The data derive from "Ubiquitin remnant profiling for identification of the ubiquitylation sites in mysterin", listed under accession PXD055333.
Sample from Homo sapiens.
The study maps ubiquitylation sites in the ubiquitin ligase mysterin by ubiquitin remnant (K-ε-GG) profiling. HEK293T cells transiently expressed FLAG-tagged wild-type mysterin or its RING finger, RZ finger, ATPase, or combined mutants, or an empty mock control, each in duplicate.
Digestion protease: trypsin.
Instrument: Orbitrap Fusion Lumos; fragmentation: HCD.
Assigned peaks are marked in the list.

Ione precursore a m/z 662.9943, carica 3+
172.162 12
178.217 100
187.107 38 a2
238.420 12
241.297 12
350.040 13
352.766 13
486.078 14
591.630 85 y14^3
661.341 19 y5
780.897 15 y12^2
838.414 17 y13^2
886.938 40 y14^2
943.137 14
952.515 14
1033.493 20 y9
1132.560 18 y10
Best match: DVPDWK[GG]VGESVFHTTR
Estimated probability: 90%
Could also be: none
Mods: a diglycine remnant of ubiquitin on K6
Calculated mass: 1985.9595 Da
Matched intensity: 55%
Bond coverage: 6 of 15
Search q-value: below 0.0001
Taxon: Homo sapiens